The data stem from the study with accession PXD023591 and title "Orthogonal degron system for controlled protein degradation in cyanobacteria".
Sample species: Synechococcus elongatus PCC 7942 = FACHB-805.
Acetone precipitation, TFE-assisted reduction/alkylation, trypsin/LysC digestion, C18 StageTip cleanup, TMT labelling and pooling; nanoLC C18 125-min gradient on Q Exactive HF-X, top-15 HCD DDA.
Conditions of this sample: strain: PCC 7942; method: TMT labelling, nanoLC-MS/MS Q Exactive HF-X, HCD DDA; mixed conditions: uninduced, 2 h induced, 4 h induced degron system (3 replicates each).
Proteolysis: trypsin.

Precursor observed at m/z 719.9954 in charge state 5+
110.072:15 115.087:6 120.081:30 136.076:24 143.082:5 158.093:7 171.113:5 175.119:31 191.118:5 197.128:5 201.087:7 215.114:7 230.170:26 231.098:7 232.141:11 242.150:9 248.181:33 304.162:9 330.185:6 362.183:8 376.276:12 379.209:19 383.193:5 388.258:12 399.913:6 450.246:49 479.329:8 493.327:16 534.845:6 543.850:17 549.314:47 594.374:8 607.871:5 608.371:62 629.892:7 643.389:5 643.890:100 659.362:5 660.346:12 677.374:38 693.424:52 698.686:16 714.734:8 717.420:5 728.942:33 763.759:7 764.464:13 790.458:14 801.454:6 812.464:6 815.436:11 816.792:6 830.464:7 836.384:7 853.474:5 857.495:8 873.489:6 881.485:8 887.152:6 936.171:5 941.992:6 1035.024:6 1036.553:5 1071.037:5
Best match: (tmt)-SK(tmt)TPLTEAVAAADSQGRFLSSTELQVAFGR, secure, 99%
Modifications: a TMT 6/10/11-plex tag on the N-terminus and a TMT 6/10/11-plex tag on K2
Calculated monoisotopic mass: 3594.9412 Da
Explained intensity: 74%
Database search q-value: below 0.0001
Taxon: Synechococcus elongatus
Interpreted peaks: 175.119 is y1+, 232.141 is y2+, 379.209 is y3+, 450.246 is y4+, 549.314 is y5+, 677.374 is y6+, 790.458 is y7+, 941.992 is y17++, 1035.024 is y19++, 388.258 is b3++, 493.327 is b5++, 543.850 is b6++, 608.371 is b7++, 643.890 is b8++, 693.424 is b9++, 728.942 is b10++, 764.464 is b11++, 857.495 is b13++, 714.734 is b17+++, 763.759 is b18+++, 801.454 is b19+++, 830.464 is b20+++, 936.171 is b23+++, 158.093 is y1-NH3+, 215.114 is y2-NH3+, 362.183 is y3-NH3+, 660.346 is y6-NH3+, 534.845 is b6-H2O++, 115.087 is int. AA-CO, 143.082 is int. AA, 171.113 is int. AV, 201.087 is int. EA, 231.098 is int. TE, 242.150 is int. LQ, 120.081 is imm F, 230.170 is cleaved tag